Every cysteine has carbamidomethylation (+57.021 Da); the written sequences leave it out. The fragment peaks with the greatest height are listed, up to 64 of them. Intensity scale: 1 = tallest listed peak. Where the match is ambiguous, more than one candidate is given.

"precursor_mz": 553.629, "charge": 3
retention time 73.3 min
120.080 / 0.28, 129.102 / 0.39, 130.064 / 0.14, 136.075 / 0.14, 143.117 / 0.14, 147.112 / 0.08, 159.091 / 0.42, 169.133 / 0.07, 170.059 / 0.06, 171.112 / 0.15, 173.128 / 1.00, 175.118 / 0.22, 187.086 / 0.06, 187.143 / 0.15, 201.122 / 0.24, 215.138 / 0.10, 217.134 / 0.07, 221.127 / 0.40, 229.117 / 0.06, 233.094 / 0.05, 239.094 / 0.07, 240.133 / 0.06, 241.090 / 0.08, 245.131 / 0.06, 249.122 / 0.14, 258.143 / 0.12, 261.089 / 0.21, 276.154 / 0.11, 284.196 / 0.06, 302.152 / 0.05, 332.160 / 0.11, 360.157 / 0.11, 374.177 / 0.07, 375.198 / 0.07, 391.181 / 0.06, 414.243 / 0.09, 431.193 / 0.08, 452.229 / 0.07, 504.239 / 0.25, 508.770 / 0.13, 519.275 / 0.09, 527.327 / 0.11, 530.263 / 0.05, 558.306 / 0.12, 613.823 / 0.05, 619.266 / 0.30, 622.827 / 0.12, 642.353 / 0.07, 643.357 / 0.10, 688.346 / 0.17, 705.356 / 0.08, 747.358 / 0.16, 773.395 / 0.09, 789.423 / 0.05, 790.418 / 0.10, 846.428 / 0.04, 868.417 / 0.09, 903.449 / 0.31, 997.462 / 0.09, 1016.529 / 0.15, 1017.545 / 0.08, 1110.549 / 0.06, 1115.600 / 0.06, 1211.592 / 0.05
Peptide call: LGLMEVLGVKN(+0.98)EAER 0.99
Elemental formula: C71H123N19O24S | Share of listed intensity explained: 33% | Bond coverage: 13 of 14 | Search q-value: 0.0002 | Species: Nitrospira moscoviensis | Order taken from the database: A13-E14
Peak assignments:
mz,ion
903.449,y8
619.266,y5
504.239,y4
175.118,y1
688.346,y12++
747.358,y6
1016.529,y9
171.112,b2
143.117,a2
508.770,y9++
622.827,y11++
558.306,y10++
360.157,int(MEV)
773.395,y14++
431.193,int(GLME)
452.229,y8++
375.198,y3
1115.600,y10
284.196,b3
302.152,int(GLM)
613.823,y11-H2O++
846.428,y7

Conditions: Species sampled: Nitrospira moscoviensis. Sample conditions: run type: fraction series; strain: M-1; genome: NZ_CP011801.1; material: cells; medium: NOB mineral salts medium with nitrite; setting: membrane bioreactor, steady state; extract: soluble protein fraction, high pH reversed-phase fractionated; fraction: high pH fraction 6. Digestion: trypsin. Spectra from Q Exactive.